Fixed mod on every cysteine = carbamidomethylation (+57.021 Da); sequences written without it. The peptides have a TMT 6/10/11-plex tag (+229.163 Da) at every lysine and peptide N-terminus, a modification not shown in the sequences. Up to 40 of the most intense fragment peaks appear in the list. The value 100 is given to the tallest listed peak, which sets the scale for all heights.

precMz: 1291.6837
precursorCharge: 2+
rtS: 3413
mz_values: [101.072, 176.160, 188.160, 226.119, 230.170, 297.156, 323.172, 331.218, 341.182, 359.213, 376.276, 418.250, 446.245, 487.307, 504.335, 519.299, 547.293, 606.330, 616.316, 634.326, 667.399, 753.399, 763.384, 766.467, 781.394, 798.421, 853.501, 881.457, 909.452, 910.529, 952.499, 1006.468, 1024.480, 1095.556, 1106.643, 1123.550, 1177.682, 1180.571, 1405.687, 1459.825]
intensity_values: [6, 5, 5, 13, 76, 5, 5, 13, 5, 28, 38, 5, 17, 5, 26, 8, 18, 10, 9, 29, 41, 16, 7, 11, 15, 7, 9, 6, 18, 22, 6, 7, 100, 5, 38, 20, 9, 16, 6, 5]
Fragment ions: 376.276 [y1+ +K]; 504.335 [y2+ +Q]; 667.399 [y3+ +Y]; 766.467 [y4+ +V]; 853.501 [y5+ +S]; 910.529 [y6+ +G]; 1106.643 [y8+ +PV]; 1177.682 [y9+ +A]; 1459.825 [y12+ +GPQ]; 359.213 [b1+ +E]; 446.245 [b2+ +S]; 547.293 [b3+ +T]; 634.326 [b4+ +S]; 781.394 [b5+ +F]; 909.452 [b6+ +Q]; 1024.480 [b7+ +D]; 1123.550 [b8+ +V]; 1180.571 [b9+ +G]; 1405.687 [b11+ +PQ]; 487.307 [y2-NH3+]; 616.316 [b4-H2O+]; 763.384 [b5-H2O+]; 1006.468 [b7-H2O+]; 331.218 [a1+]; 418.250 [a2+]; 519.299 [a3+]; 606.330 [a4+]; 753.399 [a5+]; 881.457 [a6+]; 1095.556 [a8+]; 226.119 [internal-PQ]; 297.156 [internal-PQA]; 341.182 [internal-PVGS]; 101.072 [imm Q]; 230.170 [intact tag]
Candidates:
  ESTSFQDVGPQAPVGSVYQK - 0.99
PTMs: only the fixed ones; Molecular formula: C109[13C]8H182N26[15N]2O37; Monoisotopic mass: 2581.3430 Da; Precursor error: +3.8 ppm; Explained intensity: 96%; Species: Mus musculus; Observed mass: 2581.353 Da

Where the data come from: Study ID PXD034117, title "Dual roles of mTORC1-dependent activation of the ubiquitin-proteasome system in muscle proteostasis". The sample was taken from Mus musculus. The sample: material: skeletal muscle. Digestion protease: trypsin. Tandem mass spectra were obtained on Q Exactive HF.